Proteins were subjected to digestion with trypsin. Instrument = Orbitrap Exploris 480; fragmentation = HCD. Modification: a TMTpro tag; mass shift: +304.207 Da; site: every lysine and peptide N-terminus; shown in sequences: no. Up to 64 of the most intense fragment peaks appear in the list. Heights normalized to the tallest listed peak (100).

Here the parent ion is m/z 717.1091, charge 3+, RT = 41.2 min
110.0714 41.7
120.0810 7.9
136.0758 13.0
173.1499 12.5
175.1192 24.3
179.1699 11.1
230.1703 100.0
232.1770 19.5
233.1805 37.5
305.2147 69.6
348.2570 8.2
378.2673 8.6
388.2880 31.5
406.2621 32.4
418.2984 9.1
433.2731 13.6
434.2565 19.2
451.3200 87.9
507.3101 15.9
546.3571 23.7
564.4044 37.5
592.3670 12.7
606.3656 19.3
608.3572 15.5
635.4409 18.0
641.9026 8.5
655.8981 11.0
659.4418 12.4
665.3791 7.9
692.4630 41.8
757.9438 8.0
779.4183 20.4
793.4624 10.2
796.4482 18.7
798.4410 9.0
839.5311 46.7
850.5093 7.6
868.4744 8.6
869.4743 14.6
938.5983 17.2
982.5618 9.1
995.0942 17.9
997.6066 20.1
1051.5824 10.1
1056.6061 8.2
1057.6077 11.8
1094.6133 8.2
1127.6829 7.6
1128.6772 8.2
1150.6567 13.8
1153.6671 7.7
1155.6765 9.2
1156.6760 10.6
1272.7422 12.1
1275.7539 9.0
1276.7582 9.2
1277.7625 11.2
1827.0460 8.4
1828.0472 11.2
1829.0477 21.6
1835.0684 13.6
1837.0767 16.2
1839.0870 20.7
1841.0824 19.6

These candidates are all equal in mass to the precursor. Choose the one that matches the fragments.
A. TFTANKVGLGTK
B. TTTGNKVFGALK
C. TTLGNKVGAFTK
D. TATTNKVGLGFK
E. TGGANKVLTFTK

Final answer: B, TTTGNKVFGALK.

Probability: 99%
What each peak is: {"120.0810": "immonium F", "305.2147": "whole tag", "378.2673": "a(1)", "406.2621": "b(1)", "451.3200": "y(1)", "507.3101": "b(2)", "564.4044": "y(2)", "606.3656": "b(6) 2+", "608.3572": "b(3)", "635.4409": "y(3)", "655.8981": "b(7) 2+", "665.3791": "b(4)", "692.4630": "y(4)", "757.9438": "b(9) 2+", "779.4183": "b(5)", "793.4624": "b(10) 2+", "839.5311": "y(5)", "938.5983": "y(6)"}